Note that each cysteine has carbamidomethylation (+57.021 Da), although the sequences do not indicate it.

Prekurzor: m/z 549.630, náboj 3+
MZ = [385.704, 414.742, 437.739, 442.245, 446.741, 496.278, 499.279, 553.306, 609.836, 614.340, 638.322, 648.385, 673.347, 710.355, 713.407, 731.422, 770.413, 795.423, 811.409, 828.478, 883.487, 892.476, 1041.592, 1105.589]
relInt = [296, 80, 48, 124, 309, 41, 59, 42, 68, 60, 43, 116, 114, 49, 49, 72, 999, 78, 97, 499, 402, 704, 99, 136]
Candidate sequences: {"NGSGLINVPM[Oxidation]TFRPK": "fairly confident, 90%"}
Modified residues: oxidation on M10
Peaks accounted for: 414.742 is y7-CH4SO++; 437.739 is y7-H2O++; 446.741 is y7++; 496.278 is y8++; 609.836 is y10++; 648.385 is y5+; 731.422 is y6-CH4SO+; 795.423 is y6+; 828.478 is y7-CH4SO+; 892.476 is y7+; 1041.592 is y9-CH4SO+; 1105.589 is y9+

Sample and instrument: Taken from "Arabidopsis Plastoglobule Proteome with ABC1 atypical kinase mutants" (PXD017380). The sample was taken from Arabidopsis thaliana. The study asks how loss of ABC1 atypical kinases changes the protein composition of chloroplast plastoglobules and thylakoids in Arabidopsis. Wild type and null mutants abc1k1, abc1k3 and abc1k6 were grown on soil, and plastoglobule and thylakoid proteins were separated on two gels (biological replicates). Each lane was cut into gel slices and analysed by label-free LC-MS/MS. Sample details: strain: Col-0; time: 2.5 weeks growth; medium: soil, 16 hour photoperiod. Digest: trypsin. The experiment used Q Exactive as its mass spectrometer.